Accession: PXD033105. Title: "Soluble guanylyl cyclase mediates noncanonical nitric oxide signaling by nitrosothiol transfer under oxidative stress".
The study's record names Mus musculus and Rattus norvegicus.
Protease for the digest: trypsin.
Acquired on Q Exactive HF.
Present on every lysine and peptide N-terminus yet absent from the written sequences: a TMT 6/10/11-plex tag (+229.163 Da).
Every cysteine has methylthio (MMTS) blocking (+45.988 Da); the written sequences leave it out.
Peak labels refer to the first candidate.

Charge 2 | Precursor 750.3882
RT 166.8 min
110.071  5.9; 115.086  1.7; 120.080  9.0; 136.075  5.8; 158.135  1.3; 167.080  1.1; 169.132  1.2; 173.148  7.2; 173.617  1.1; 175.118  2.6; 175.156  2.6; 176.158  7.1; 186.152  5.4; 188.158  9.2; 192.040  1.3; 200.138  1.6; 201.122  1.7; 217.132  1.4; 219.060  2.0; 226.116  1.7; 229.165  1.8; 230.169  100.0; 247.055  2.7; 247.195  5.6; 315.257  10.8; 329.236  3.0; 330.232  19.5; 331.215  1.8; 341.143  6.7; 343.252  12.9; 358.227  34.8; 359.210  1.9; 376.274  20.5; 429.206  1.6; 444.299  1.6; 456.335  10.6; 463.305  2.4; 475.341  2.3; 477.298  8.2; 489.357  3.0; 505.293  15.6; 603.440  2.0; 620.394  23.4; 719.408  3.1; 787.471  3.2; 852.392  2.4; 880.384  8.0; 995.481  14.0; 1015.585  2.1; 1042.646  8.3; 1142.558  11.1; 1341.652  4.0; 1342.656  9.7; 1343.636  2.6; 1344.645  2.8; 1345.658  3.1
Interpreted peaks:
230.169: whole tag
358.227: b1
620.394: y3
376.274: y1
330.232: a1
505.293: b2
995.481: y6
1142.558: y7
120.080: Imm-F
477.298: a2
880.384: b5
852.392: a5
Candidate: QFPCEPFK
Reliability: 0.90
Runners-up: none close
PTMs: only the fixed ones
Bonds covered: 4 of 7
Order not fixed by the main ion series: P3-E5, P6-F7